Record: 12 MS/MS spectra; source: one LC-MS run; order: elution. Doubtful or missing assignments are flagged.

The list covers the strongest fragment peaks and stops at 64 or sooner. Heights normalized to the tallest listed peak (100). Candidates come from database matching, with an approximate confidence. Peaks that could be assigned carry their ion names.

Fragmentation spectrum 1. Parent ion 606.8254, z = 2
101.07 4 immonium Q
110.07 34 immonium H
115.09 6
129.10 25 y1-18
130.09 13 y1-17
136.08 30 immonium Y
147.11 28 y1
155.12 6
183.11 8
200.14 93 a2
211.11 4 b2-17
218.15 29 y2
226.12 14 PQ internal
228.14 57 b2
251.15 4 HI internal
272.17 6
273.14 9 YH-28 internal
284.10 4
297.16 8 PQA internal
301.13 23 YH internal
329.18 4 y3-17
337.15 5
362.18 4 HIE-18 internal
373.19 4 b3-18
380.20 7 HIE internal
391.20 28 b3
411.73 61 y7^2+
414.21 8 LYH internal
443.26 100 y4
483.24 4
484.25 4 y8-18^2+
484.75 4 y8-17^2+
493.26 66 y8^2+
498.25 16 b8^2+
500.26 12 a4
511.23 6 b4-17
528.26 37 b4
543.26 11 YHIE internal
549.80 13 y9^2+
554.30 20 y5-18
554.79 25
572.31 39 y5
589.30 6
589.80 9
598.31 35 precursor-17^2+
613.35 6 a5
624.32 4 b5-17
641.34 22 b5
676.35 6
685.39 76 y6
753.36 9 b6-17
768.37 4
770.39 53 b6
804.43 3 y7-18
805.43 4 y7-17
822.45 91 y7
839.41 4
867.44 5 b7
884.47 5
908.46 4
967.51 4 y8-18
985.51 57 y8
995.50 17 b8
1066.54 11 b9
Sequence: NLYHIEPQAK
ID confidence: 99%
Share of listed intensity explained: 92%
Precursor neutral mass: 1211.636 Da

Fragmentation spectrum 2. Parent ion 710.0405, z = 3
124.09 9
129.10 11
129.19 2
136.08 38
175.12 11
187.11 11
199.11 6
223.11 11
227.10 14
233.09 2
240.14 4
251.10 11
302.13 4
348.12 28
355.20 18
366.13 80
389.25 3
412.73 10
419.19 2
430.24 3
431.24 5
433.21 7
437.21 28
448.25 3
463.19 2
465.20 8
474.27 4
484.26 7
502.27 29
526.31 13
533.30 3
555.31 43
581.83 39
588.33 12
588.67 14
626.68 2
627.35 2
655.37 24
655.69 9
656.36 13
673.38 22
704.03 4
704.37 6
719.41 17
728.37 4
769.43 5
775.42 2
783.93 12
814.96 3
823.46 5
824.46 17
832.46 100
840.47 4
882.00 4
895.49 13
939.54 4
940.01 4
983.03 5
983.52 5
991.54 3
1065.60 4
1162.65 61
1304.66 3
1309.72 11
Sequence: unassigned
Precursor neutral mass: 2127.100 Da

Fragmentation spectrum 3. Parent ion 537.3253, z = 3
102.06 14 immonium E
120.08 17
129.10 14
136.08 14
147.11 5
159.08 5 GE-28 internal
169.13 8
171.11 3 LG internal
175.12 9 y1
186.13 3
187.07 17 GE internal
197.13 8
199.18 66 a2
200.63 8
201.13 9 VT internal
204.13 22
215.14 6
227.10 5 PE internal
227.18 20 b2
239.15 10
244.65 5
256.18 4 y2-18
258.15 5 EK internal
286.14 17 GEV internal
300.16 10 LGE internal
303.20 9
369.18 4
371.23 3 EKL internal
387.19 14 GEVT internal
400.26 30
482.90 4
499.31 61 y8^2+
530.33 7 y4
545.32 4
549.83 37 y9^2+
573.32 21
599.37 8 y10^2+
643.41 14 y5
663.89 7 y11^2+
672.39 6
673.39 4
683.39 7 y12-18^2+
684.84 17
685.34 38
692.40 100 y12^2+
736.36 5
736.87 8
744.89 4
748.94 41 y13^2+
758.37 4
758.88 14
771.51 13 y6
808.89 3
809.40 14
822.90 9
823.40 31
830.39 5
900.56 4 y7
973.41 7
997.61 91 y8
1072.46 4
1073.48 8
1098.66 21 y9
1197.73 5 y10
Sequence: ILGEVTPEKLE(me)IVR
ID confidence: 85%
Runners-up: other [15%]
Share of listed intensity explained: 62%
Precursor neutral mass: 1608.954 Da

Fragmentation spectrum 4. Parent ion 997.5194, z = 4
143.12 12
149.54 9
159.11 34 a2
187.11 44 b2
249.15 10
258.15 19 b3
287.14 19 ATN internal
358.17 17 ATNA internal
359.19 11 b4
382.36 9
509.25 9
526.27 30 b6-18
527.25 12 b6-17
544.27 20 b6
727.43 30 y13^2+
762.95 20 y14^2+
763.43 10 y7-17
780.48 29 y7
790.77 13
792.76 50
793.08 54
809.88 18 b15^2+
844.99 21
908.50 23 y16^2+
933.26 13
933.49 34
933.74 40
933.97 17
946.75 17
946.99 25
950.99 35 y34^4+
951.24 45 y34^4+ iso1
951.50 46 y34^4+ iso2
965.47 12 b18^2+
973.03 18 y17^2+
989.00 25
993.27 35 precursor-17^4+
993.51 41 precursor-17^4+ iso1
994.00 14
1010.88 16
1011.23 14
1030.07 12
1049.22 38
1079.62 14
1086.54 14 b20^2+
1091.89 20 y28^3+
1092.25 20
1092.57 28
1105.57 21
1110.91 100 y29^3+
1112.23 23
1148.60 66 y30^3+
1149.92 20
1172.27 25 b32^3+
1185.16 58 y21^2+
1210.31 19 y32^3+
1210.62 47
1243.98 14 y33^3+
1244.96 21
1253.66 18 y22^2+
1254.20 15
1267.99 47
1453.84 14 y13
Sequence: SVATNALGEDYMKTHPDVLEQYAPYGLTK(me)PIPANLR
ID confidence: 35%
Runners-up: other [65%]
Precursor neutral mass: 3986.048 Da

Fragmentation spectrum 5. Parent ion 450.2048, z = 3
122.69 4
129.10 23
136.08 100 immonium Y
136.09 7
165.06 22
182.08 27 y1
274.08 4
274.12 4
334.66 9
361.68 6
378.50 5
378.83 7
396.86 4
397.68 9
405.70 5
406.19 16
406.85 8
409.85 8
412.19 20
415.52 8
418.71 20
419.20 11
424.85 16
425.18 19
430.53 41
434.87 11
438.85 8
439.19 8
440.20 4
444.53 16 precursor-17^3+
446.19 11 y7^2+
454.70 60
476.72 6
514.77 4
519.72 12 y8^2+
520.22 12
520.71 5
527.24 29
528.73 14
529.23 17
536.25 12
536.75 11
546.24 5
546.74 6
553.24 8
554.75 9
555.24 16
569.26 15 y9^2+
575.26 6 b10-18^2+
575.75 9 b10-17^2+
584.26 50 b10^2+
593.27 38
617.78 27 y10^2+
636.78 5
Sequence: NPVFSLPDMKY with a calcium ion in place of two protons (+37.947 Da); the site is not settled
ID confidence: 90%
Precursor neutral mass: 1347.593 Da

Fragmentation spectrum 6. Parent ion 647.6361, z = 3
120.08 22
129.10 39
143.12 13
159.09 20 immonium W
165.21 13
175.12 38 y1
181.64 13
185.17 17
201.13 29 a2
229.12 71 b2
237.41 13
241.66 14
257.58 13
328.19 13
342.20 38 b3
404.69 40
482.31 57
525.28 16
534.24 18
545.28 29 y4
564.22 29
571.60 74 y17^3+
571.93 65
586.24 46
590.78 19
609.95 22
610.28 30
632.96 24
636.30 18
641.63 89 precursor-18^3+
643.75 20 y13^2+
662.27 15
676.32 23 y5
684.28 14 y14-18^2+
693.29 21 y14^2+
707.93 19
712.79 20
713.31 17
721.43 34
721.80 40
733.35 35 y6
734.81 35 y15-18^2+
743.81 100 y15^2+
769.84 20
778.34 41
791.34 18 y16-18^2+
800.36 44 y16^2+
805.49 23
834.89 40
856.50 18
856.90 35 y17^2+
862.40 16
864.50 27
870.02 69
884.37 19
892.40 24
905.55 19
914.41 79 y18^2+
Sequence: LDLLTVDGAGGGTGMSPWR with a calcium ion in place of two protons (+37.947 Da) (unlocalised)
ID confidence: 90%
Precursor neutral mass: 1939.886 Da

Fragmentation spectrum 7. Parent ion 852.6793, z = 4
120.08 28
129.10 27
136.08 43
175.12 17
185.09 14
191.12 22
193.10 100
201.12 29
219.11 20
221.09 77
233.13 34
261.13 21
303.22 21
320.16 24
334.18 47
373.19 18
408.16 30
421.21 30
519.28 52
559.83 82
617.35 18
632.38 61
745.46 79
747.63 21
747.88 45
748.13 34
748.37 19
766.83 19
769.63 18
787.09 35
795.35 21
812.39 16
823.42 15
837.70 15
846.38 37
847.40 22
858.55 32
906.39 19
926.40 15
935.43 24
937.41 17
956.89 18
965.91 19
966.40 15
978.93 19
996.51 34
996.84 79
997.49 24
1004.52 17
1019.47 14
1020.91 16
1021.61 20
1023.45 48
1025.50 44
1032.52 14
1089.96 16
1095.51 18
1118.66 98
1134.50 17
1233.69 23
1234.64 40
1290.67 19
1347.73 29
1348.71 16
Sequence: unidentified
Precursor neutral mass: 3406.688 Da

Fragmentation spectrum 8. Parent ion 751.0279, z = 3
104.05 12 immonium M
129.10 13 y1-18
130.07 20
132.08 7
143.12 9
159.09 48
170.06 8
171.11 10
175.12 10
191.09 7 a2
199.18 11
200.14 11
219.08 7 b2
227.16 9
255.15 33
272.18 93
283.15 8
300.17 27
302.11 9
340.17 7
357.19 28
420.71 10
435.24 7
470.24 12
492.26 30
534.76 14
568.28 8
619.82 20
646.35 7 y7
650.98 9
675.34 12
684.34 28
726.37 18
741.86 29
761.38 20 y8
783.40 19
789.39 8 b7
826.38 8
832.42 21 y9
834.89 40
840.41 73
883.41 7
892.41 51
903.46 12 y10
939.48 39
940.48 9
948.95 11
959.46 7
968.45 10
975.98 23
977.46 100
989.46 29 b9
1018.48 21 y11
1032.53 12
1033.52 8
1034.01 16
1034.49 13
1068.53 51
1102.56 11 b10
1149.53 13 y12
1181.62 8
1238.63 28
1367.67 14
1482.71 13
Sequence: SMEEKLAAEIMDAAN(deam)NTGGAVK
ID confidence: 80%
Runners-up: SMEEKLAAEIMDAANN(deam)TGGAVK [5%]
Precursor neutral mass: 2250.062 Da

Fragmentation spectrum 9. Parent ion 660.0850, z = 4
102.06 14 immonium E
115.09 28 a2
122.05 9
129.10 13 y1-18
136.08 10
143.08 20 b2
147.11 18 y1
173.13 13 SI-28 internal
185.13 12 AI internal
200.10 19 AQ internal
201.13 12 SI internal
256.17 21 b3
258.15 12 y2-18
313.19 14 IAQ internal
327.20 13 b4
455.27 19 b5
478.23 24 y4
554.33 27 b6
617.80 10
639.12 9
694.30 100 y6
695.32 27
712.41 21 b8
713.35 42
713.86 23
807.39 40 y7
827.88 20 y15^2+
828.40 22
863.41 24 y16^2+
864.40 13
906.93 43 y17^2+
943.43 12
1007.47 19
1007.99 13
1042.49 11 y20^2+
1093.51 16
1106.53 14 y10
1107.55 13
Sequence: AAIAQVASISANDPSIGELISEAMEK plus a sodium ion in place of a proton (+21.982 Da), site not determined
ID confidence: 90%
Precursor neutral mass: 2636.311 Da

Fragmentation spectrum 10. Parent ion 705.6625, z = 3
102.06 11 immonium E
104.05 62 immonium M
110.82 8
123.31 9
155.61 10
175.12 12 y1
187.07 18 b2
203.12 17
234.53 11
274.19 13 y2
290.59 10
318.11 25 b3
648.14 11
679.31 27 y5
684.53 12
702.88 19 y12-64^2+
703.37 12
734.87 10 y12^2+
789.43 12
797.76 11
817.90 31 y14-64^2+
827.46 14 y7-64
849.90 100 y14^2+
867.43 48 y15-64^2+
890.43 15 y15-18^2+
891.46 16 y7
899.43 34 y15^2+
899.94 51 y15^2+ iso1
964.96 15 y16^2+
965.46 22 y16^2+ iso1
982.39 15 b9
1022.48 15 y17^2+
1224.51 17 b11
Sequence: ADMVDDAELLELVEM(ox)EVR, carrying a sodium ion in place of a proton (+21.982 Da) at an undetermined site
ID confidence: 90%
Precursor neutral mass: 2113.966 Da

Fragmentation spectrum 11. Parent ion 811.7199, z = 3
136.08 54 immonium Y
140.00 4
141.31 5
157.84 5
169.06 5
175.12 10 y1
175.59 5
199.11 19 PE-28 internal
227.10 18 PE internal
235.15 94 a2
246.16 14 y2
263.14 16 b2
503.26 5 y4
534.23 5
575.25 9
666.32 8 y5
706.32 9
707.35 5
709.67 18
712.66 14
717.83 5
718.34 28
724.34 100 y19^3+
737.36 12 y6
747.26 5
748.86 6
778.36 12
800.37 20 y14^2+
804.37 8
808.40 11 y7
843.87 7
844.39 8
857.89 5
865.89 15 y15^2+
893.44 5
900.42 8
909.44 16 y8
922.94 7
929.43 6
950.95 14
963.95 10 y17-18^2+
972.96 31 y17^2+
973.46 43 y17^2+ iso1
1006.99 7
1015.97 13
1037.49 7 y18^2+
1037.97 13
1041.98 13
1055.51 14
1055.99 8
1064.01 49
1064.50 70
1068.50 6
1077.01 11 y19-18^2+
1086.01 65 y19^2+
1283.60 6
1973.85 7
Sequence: YVPETLMPALEELTAAYQEAR and a calcium ion in place of two protons (+37.947 Da), position not fixed by the fragments
ID confidence: 90%
Precursor neutral mass: 2432.138 Da

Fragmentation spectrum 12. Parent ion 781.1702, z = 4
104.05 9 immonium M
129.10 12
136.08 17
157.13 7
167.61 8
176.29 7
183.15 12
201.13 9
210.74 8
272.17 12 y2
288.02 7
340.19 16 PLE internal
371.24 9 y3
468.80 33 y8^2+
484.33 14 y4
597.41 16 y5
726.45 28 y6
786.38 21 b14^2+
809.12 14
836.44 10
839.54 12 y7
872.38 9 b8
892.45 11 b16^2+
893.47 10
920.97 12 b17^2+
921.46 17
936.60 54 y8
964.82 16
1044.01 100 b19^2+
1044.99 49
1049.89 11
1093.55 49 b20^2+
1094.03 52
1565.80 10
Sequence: GAERVDDD(me)AVLMREVLGMDVPLELIVPR
ID confidence: 10%
Runners-up: GAERVD(me)DDAVLMREVLGMDVPLELIVPR [10%]; GAERVDD(me)DAVLMREVLGMDVPLELIVPR [10%]; other [70%]
Precursor neutral mass: 3120.652 Da

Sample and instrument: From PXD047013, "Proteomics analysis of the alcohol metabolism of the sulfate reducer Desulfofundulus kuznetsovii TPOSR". This sample is of Desulfofundulus sp. TPOSR origin. Sample details: strain: TPOSR (DSM 110707); genome: GCF_011393055.1; material: cells; treatment: lactate (20 mM) as electron donor; time: mid-exponential phase. Peptides were generated by digestion with trypsin. How were the spectra acquired? On Orbitrap Exploris 480, using HCD.